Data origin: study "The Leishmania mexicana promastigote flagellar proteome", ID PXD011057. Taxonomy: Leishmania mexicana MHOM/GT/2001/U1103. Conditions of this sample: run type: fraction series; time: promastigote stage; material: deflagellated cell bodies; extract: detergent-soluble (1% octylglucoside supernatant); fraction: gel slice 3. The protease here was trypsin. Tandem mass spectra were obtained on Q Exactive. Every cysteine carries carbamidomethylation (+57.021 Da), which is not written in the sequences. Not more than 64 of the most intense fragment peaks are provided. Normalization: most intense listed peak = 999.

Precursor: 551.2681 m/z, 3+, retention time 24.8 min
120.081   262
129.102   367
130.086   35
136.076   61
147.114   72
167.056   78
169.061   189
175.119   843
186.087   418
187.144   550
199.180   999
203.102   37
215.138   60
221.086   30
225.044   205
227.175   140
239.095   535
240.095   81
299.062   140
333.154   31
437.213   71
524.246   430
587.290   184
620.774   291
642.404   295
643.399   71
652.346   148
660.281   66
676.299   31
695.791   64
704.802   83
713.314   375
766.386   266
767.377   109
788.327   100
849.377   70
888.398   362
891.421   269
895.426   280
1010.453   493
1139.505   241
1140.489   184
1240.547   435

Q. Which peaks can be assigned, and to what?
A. 175.119 = y1; 437.213 = y3; 524.246 = y4; 652.346 = y5; 766.386 = y6; 895.426 = y7; 1010.453 = y8; 1139.505 = y9; 1240.547 = y10; 620.774 = y10++; 713.314 = y12++; 227.175 = b2; 676.299 = y11-NH3++; 704.802 = y12-NH3++; 199.180 = a2; 186.087 = int(GQ); 120.081 = imm(F)

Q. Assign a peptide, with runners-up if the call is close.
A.
1) IIGQTEDENKSFDR | 99%

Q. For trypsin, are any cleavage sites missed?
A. 1: after K10.

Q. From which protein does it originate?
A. Paraflagellar rod protein 2C (LMXM_16_1430, E9AQV6), residues 323 to 336.

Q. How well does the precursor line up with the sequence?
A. The calculated value is m/z 551.2689, and the resulting error is -1.5 ppm.